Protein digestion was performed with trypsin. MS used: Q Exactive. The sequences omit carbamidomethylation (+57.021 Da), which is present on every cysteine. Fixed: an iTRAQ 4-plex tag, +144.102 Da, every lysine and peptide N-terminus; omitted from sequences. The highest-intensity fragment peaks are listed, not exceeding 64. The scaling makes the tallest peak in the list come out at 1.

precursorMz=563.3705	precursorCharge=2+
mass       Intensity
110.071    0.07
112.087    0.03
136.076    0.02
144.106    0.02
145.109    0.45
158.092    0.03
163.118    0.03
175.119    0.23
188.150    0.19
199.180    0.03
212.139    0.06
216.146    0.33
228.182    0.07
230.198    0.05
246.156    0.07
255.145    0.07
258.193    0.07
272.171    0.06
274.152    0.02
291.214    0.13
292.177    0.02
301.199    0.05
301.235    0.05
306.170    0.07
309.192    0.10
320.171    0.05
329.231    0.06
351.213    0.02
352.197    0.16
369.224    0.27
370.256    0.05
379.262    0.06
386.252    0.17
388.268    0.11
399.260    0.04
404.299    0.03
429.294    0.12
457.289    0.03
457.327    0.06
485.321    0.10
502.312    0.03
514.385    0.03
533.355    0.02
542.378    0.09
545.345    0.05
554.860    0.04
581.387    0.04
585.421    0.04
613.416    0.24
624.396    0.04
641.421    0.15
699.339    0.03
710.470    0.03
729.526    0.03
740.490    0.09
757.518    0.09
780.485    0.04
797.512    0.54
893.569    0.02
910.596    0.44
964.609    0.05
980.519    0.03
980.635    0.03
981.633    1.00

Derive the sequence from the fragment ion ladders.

Neutral mass 1124.726 Da (precursor m/z 563.3705, 2+).

Series: y; read from: C-terminus; start: water plus a proton (19.018):
y1 175.119: +156.101 = R
y2 272.171: +97.052 = P
y3 369.224: +97.053 = P
y4 641.421: +272.197 = K(+144.10)
y5 740.490: +99.069 = V
y6 797.512: +57.022 = G
y7 910.596: +113.084 = L/I
Delta (MH+ - last y): 215.14 = A with the terminal +144.10

b ladder (N-terminus first), start = proton (1.007):
b1 216.146: +215.139 = A with the terminal +144.10
b2 329.231: +113.085 = L/I
b3 386.252: +57.021 = G
b4 485.321: +99.069 = V
b5 757.518: +272.197 = K(+144.10)
Interval from the last b ion to the full peptide (MH+ less H2O): 350.21 = a gap that this step does not resolve

Peptide match AIGVKPPR; calc. mass 1124.727 Da. These steps cannot tell L from I.

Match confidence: 99%
Assigned peaks: y6 (797.512); tag ion (145.109); y7 (910.596); b1 (216.146); y3 (369.224); y1 (175.119); a1 (188.150); b3 (386.252); y3-17 (352.197); y4 (641.421); GVK internal (429.294); b4 (485.321); b5 (757.518); IGVK internal (542.378); y5 (740.490); y2-17 (255.145); b5^2 (379.262); y2 (272.171); a4 (457.327); b2 (329.231); a2 (301.235); b5-18^2 (370.256); y6^2 (399.260); y4-17 (624.396); y6-17 (780.485); p-17^2 (554.860); imm R-17 (112.087); y1-17 (158.092); a5 (729.526); y7-17 (893.569); y3-18 (351.213)